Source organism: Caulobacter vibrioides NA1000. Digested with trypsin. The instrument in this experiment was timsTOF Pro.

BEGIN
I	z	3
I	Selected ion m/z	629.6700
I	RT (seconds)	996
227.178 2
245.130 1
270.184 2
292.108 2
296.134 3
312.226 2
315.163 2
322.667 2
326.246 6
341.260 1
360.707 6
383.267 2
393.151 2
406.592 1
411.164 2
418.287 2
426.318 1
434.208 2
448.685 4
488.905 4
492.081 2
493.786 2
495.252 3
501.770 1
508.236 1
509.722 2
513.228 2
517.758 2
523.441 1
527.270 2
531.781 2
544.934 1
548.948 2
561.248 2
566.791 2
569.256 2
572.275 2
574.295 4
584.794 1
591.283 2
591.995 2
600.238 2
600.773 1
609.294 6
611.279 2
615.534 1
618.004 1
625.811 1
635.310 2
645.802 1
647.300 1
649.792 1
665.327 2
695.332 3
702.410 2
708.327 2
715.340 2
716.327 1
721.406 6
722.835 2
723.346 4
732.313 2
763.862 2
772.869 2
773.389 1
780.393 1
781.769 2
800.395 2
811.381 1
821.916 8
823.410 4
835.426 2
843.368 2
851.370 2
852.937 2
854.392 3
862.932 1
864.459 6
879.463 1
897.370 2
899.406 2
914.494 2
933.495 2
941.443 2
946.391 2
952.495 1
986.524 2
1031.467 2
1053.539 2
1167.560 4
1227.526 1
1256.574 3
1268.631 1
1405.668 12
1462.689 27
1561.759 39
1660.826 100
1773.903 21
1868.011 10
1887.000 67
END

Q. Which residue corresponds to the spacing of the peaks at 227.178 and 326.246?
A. Taking the difference yields 99.068, in agreement with valine (V), residue mass 99.068.

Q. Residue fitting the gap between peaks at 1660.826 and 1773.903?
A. Here the gap is 113.077, a match for leucine or isoleucine (L/I) with its residue mass of 113.084.

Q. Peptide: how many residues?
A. Number of residues: 18.

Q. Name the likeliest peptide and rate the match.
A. IIVVGHTDTSGSPKYNAK
Chance of being right: 99%

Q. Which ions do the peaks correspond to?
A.
| m/z | ion |
|---|---|
| 495.252 | y4 |
| 360.707 | y6^2+ |
| 864.459 | y8 |
| 1167.560 | y11 |
| 1268.631 | y12 |
| 1405.668 | y13 |
| 1462.689 | y14 |
| 1561.759 | y15 |
| 1660.826 | y16 |
| 1773.903 | y17 |
| 227.178 | b2 |
| 326.246 | b3 |
| 835.426 | b16^2+ |
| 315.163 | y3-NH3 |
| 933.495 | y9-H2O |
| 517.758 | y10-H2O^2+ |
| 625.811 | y12-H2O^2+ |
| 722.835 | y14-H2O^2+ |
| 723.346 | y14-NH3^2+ |
| 772.869 | y15-NH3^2+ |
| 821.916 | y16-H2O^2+ |
| 531.781 | b11-H2O^2+ |
| 1887.000 | precursor |
| 296.134 | GHT internal |
| 312.226 | IVV internal |
| 411.164 | GHTD internal |
| 574.295 | PKYNA internal |